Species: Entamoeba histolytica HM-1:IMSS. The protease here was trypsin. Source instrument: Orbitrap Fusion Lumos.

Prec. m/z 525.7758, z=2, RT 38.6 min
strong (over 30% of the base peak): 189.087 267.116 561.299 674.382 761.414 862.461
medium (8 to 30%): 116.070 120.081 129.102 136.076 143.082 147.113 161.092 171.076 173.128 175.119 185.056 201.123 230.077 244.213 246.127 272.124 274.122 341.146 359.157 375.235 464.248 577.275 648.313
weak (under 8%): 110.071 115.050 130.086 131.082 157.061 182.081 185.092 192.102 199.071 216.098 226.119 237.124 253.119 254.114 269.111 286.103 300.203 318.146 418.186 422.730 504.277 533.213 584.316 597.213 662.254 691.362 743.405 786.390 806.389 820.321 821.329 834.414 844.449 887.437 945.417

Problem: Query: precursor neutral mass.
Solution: From (m/z − 1.00728) × 2 we get 1049.537 Da.

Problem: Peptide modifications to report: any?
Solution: None to report.

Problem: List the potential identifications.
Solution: STTSIGESLR
Confidence: high

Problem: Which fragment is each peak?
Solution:
m/z 161.092: a(2)
m/z 171.076: b(2)-H2O
m/z 173.128: internal-SI-CO
m/z 175.119: y(1)
m/z 189.087: b(2)
m/z 201.123: internal-SI
m/z 272.124: b(3)-H2O
m/z 359.157: b(4)-H2O
m/z 375.235: y(3)
m/z 422.730: y(8)-H2O 2+
m/z 504.277: y(4)
m/z 561.299: y(5)
m/z 674.382: y(6)
m/z 743.405: y(7)-H2O
m/z 761.414: y(7)
m/z 844.449: y(8)-H2O
m/z 862.461: y(8)

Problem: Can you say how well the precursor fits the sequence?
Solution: The calculated value is m/z 525.7749, and the resulting error is +1.7 ppm.